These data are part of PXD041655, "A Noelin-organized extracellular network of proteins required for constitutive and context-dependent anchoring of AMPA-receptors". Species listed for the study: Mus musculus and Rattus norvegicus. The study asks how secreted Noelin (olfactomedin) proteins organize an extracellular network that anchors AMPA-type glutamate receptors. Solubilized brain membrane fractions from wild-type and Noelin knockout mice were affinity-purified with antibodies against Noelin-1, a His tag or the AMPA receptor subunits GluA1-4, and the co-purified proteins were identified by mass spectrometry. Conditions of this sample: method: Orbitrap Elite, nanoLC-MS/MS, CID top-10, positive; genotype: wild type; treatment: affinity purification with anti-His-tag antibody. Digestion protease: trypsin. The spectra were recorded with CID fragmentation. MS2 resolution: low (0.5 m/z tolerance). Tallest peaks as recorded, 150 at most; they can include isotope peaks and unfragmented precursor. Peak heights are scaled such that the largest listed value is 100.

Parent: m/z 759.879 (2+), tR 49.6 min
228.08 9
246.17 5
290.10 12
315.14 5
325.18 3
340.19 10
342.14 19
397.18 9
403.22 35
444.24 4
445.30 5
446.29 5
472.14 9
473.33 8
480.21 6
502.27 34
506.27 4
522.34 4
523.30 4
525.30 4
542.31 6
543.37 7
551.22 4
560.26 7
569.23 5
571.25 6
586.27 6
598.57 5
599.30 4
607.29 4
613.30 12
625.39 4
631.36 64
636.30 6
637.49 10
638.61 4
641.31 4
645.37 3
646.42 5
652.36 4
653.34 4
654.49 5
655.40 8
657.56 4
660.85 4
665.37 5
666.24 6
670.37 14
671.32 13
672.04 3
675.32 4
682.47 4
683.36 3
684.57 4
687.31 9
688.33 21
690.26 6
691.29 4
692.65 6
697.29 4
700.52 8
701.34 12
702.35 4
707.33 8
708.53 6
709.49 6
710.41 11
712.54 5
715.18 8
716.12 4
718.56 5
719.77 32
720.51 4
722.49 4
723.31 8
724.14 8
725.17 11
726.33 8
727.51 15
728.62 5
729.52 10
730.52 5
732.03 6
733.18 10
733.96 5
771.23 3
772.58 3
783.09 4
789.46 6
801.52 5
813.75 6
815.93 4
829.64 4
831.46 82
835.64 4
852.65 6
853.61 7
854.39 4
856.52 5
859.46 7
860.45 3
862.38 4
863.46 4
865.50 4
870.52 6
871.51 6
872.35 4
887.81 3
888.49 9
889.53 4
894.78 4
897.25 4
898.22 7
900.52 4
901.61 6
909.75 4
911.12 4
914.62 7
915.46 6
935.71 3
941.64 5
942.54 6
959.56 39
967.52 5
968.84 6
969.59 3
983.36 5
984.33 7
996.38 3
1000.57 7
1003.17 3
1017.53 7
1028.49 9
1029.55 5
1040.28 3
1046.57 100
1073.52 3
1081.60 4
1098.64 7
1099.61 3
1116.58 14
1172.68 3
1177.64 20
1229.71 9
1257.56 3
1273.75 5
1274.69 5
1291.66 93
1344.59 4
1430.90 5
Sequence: VQNMSQSIEVLDR
Certainty: confident, 99%
Runners-up: none close
Elemental formula: C62H107N19O23S
Theoretical neutral mass: 1517.7508 Da
Share of listed intensity explained: 52%
Bond coverage: 11 of 12
Measured neutral mass: 1517.743 Da
Assigned peaks: b2 228.08, y2 290.10, b3-NH3 325.18, b3 342.14, y3 403.22, a4 445.30, y4 502.27, b5-H2O 542.31, b5 560.26, y5-H2O 613.30, y5 631.36, y11-H2O++ 637.49, b6-H2O 670.37, b6 688.33, y12-H2O++ 701.34, y12++ 710.41, y6-NH3 727.51, y6-NH3 M+1 728.62, y7 831.46, b8-H2O 870.52, b8 888.49, b8 M+1 889.53, y8-NH3 942.54, y8 959.56, b9 1017.53, y9-H2O 1028.49, y9 1046.57, b10 1116.58, y10 1177.64, b11 1229.71, y11 1291.66, b12 1344.59